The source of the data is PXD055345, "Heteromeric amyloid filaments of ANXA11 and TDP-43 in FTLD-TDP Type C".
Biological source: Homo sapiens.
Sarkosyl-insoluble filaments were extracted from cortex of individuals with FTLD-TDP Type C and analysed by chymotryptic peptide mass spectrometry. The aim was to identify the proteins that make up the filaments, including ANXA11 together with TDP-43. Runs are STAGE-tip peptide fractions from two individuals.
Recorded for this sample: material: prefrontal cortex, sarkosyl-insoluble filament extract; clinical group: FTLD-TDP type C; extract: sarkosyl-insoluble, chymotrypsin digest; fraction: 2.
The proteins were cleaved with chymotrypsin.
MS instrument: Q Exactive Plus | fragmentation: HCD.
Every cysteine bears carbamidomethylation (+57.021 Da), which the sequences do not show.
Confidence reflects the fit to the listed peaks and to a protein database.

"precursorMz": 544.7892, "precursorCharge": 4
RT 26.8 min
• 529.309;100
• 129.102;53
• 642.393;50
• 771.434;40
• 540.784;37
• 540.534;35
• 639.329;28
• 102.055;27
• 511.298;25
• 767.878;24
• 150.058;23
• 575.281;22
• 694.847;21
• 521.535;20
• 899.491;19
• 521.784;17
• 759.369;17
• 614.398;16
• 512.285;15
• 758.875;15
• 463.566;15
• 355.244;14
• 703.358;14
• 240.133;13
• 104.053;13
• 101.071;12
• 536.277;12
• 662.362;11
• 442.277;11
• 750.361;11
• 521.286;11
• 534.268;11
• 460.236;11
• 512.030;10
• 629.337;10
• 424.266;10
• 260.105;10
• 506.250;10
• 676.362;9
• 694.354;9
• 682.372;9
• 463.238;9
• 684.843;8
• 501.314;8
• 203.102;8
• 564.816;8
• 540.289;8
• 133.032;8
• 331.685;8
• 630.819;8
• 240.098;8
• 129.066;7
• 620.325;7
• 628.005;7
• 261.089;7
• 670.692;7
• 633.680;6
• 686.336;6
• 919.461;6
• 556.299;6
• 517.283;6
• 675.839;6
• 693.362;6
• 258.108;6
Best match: RVVSSIEQKTEGAEKKQQM
Estimated confidence: high
Formula: C90H158N28O32S | Theoretical neutral mass: 2175.1318 Da | Precursor mass error: -1.9 ppm | Explained intensity: 74% | Cleavages seen: 13 of 18 | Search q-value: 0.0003 | Protein: 14-3-3 protein zeta/delta (YWHAZ, P63104) | Position in protein: 60-78 | Organism: Homo sapiens | Precursor neutral mass: 2175.128 Da
Identified fragments: [(150.058, "y1"), (534.268, "y4"), (662.362, "y5"), (331.685, "y5 2+"), (919.461, "y8"), (460.236, "y8 2+"), (575.281, "y10 2+"), (639.329, "y11 2+"), (703.358, "y12 2+"), (767.878, "y13 2+"), (355.244, "b3"), (442.277, "b4"), (529.309, "b5"), (642.393, "b6"), (771.434, "b7"), (899.491, "b8"), (564.816, "b10 2+"), (629.337, "b11 2+"), (633.680, "b17 3+"), (676.362, "b18 3+"), (260.105, "y2-H2O"), (261.089, "y2-NH3"), (630.819, "y11-NH3 2+"), (694.354, "y12-H2O 2+"), (694.847, "y12-NH3 2+"), (758.875, "y13-H2O 2+"), (759.369, "y13-NH3 2+"), (424.266, "b4-H2O"), (511.298, "b5-H2O"), (512.285, "b5-NH3"), (501.314, "a5"), (614.398, "a6"), (540.289, "precursor-H2O 4+"), (540.534, "precursor-NH3 4+"), (129.066, "internal-GA"), (240.098, "internal-EQ-H2O"), (258.108, "internal-EQ"), (101.071, "imm. Q"), (102.055, "imm. E"), (104.053, "imm. M"), (540.784, "precursor-NH3 4+ M+1")]